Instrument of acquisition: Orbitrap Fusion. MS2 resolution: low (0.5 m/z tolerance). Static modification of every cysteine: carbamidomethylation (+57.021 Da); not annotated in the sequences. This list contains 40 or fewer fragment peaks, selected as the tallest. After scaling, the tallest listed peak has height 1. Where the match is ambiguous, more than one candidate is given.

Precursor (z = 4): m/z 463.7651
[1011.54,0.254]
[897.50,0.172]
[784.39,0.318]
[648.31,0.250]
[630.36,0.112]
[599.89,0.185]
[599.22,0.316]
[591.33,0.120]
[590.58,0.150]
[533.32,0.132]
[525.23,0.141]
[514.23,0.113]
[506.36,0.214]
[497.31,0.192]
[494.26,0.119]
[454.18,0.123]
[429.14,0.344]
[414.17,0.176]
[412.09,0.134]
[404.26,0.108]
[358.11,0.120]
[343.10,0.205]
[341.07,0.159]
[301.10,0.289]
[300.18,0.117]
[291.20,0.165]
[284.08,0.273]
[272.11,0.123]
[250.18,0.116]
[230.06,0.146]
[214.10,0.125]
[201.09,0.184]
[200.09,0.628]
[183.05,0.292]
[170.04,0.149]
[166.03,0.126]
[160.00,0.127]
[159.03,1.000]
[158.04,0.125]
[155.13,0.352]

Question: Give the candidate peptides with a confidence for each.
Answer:
* AQNDLIWNIK(+8)DELK(+8)K(+8) [almost certain]

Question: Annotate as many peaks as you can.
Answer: 155.13 (y1) | 159.03 (immonium W) | 183.05 (b2-NH3) | 200.09 (b2) | 291.20 (y2) | 404.26 (y3) | 412.09 (b4-NH3 or b7-H2O²⁺) | 429.14 (b4) | 497.31 (y8-H2O²⁺) | 506.36 (y8²⁺) | 514.23 (a5) | 533.32 (y4) | 599.22 (y9²⁺) | 630.36 (y5-H2O) | 648.31 (y5) | 784.39 (y6) | 897.50 (y7) | 1011.54 (y8)

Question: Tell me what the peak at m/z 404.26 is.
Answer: The peak at m/z 404.26 is y3: the last 3 residues (LKK), charge 1+.

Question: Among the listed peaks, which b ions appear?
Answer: b2 and b4.

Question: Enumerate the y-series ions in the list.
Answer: y1, y2, y3, y4, y5, y6, y7, y8 and y9.